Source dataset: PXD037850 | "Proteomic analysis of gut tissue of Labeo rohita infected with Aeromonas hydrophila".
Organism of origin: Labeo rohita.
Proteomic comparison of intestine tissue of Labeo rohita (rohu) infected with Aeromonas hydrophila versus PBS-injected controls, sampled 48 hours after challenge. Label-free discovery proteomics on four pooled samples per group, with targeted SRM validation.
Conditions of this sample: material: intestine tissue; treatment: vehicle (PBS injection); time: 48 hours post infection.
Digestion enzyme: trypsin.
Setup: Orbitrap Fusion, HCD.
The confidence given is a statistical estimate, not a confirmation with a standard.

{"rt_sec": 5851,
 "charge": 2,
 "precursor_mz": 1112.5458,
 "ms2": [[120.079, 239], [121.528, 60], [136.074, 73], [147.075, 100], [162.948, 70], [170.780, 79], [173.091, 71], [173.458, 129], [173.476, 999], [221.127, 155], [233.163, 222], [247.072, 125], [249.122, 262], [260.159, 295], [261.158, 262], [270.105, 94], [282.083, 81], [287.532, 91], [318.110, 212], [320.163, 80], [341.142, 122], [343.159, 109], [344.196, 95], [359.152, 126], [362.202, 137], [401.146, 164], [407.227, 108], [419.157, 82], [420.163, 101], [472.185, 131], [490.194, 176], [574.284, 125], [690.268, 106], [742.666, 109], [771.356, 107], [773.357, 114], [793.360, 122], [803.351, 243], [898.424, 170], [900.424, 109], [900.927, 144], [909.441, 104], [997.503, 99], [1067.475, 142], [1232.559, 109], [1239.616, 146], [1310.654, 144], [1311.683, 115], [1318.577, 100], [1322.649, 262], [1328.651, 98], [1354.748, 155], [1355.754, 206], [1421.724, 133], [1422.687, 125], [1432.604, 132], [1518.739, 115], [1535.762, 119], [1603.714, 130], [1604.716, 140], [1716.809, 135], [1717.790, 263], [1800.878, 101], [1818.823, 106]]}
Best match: MDATAAELVEERDTALTFLGA
Posterior probability: 99%
Molecular formula: C95H154N24O35S; Matched intensity: 35%; Bond coverage: 12 of 20; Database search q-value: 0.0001; Species: Labeo rohita; Precursor neutral mass: 2223.077 Da
Annotated peaks:
- y2, 147.075
- y3, 260.159
- y4, 407.227
- y12, 1322.649
- y13, 1421.724
- b2, 247.072
- b3, 318.110
- b4, 419.157
- b5, 490.194
- b7, 690.268
- b8, 803.351
- b15, 1603.714
- b16, 1716.809
- b17^2, 909.441
- b4-H2O, 401.146
- b5-H2O, 472.185
- b15-H2O^2, 793.360
- b17-H2O^2, 900.424
- b17-NH3^2, 900.927
- internal DATA, 359.152
- immonium F, 120.079
- b15 iso1, 1604.716